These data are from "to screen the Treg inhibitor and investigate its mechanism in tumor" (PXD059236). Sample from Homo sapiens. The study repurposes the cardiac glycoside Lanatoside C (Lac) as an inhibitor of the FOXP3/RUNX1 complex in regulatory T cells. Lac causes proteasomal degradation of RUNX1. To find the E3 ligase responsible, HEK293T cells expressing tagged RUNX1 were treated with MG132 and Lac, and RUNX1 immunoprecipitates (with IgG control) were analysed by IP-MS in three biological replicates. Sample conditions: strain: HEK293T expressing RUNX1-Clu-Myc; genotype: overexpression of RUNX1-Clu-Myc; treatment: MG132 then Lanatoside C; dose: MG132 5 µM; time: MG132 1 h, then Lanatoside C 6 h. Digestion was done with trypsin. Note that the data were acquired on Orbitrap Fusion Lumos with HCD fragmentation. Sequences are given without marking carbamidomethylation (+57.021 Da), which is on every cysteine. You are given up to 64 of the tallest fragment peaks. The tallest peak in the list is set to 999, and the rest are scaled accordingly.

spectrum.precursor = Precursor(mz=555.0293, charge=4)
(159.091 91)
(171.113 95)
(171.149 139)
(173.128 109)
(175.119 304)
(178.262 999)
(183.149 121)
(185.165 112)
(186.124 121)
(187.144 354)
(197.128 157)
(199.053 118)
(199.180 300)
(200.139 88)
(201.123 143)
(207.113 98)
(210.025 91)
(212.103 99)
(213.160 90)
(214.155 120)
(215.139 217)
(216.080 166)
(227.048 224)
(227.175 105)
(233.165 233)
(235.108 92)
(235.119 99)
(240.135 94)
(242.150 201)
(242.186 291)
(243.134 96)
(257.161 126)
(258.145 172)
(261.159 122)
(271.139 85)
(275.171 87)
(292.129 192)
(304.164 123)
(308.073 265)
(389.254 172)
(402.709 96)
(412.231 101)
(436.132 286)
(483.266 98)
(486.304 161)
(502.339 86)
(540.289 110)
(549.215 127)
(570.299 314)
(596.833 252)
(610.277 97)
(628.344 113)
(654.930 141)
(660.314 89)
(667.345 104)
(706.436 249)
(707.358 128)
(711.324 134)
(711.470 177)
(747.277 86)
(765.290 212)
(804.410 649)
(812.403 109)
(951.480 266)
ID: CM(ox)QLTDFILKFPHSAHQK
How sure: near certain
Modified residues: oxidation on M2 | Elemental formula: C99H153N27O27S2 | Calculated monoisotopic mass: 2216.0871 Da | Precursor mass error: +0.5 ppm | Intensity explained: 34% | Cleavages seen: 13 of 17 | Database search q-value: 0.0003 | Protein's organism: Homo sapiens | Order not shown by the fragments: C1-M2, T5-D6, F7-I8, Q17-K18
Assignments: {"y2-18": 257.161, "y2-17": 258.145, "y2": 275.171, "b2": 308.073, "int(LKF)": 389.254, "y7^2": 402.709, "y3": 412.231, "b3": 436.132, "y4": 483.266, "int(LKFP)": 486.304, "int(FILK)": 502.339, "y9^2": 540.289, "b4": 549.215, "y5": 570.299, "y10^2": 596.833, "y6": 707.358, "b6-18": 747.277, "b6": 765.290, "y7": 804.410, "y8": 951.480}